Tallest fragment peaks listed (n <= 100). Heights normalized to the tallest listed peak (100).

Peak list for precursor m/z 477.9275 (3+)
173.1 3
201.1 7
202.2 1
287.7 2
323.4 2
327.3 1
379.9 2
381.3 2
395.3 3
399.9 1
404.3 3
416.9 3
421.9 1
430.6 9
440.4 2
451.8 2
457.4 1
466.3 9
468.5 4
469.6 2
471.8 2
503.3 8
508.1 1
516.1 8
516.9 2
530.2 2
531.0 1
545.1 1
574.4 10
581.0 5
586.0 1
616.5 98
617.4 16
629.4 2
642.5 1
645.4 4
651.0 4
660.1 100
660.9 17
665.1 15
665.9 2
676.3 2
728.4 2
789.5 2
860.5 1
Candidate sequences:
1. ISAEEAEKAGLVSK | almost certain, 99%
Molecular formula: C61H106N16O23; Mass error: -0.7 ppm; Explained intensity: 68%; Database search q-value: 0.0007; From protein: Enoyl-CoA hydratase, mitochondrial (A0A8W8ICD2); Order not fixed by the main ion series: A6-K8, G10-K14
Ion assignments:
ion	m/z
y13++	660.1
y12++	616.5
y6+	574.4
y5+	503.3
y10++	516.1
b2+	201.1
y11++	581.0
y13-H2O++	651.0
a2+	173.1
y6++	287.7
y13+++	440.4
y9++	451.8

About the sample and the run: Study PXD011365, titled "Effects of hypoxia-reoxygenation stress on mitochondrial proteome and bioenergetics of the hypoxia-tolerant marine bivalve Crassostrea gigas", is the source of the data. The origin of the sample is Magallana gigas. Conditions of this sample: material: gill mitochondria; extract: phosphoprotein-enriched mitochondrial proteins. Protein cleavage by trypsin. Fragment masses are of low resolution, good to about 0.5 m/z.